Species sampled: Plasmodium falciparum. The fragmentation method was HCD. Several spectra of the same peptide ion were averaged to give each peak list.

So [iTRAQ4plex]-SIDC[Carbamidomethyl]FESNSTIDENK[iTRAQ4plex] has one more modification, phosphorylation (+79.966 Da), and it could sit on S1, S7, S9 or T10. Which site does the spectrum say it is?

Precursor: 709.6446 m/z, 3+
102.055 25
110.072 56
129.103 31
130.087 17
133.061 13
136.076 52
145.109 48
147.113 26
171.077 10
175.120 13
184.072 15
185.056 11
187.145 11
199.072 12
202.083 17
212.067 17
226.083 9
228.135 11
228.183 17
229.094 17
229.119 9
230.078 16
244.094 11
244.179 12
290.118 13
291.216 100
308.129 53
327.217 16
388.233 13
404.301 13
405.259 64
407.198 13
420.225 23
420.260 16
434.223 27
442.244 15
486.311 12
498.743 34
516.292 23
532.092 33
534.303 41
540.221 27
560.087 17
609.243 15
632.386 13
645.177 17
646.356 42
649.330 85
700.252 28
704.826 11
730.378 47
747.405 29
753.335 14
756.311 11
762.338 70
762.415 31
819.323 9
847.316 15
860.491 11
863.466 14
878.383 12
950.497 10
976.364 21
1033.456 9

The signal assigned to b3 at 540.221, b4 at 700.252 and b6 at 976.364 is compatible with S1 and not with S7. Ion evidence (b3 at 540.221, b4 at 700.252 and b6 at 976.364) fits S1, not S9. There is a fit between b3 at 540.221, b4 at 700.252 and b6 at 976.364 and S1, and none between b3 at 540.221, b4 at 700.252 and b6 at 976.364 and T10. The modification sits at S1, so the peptide is [iTRAQ4plex]-S[Phospho]IDC[Carbamidomethyl]FESNSTIDENK[iTRAQ4plex].

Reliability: 0.99
Peak assignments: 291.216 y1, 649.330 y4, 405.259 y2, 145.109 tag ion, 534.303 y3, 762.415 y5, 700.252 b4, 540.221 b3, 102.055 E immonium, 516.292 y3-H2O, 976.364 b6, 327.217 b2-H3PO4, 847.316 b5, 442.244 b3-H3PO4, 863.466 y6, 388.233 y2-NH3, 878.383 b6-H3PO4, 950.497 y7, 819.323 a5